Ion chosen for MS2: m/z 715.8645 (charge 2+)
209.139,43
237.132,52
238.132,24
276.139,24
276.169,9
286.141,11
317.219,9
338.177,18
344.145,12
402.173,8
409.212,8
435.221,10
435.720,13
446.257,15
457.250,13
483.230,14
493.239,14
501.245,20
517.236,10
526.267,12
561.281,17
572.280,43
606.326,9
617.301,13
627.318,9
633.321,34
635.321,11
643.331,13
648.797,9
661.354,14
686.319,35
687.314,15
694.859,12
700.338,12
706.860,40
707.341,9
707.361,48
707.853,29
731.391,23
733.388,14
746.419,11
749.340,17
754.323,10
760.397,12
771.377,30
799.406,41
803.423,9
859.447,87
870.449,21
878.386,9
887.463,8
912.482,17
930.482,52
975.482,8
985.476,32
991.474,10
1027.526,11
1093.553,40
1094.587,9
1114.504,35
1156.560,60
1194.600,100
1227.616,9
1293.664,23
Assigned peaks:
m/z 317.219: y3 +LGK
m/z 446.257: y4 +E
m/z 561.281: y5 +D
m/z 731.391: y7 +AV
m/z 859.447: y9 +GA
m/z 930.482: y10 +A
m/z 1093.553: y11 +Y
m/z 1194.600: y12 +T
m/z 1293.664: y13 +V
m/z 237.132: b2 +HV
m/z 338.177: b3 +T
m/z 501.245: b4 +Y
m/z 572.280: b5 +A
m/z 700.338: b7 +GA
m/z 771.377: b8 +A
m/z 870.449: b9 +V
m/z 435.720: b9 2+
m/z 985.476: b10 +D
m/z 493.239: b10 2+
m/z 1114.504: b11 +E
m/z 1227.616: b12 +L
m/z 643.331: y6-NH3
m/z 912.482: y10-H2O
m/z 483.230: b4-H2O
m/z 209.139: a2
m/z 706.860: precursor-H2O 2+
m/z 707.361: precursor-NH3 2+
m/z 286.141: int(AVD)
m/z 344.145: int(VDE)
m/z 435.221: int(VTYA)
Putative peptide: HVTYAGAAVDELGK, 99%
Elemental formula: C63H99N17O21 | Precursor mass error: -4.0 ppm | Share of listed intensity explained: 62% | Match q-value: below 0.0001 | Source protein: Phosphatidylethanolamine-binding protein 1 (PEBP1, P30086) | Observed mass: 1429.714 Da | Specificity: one end was not made by the enzyme

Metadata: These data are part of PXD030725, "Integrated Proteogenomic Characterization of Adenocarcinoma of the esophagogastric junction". In terms of species, the sample is from Homo sapiens. Recorded for this sample: material: esophagogastric junction tissue. Digestion enzyme: trypsin. Instrument | autoflex.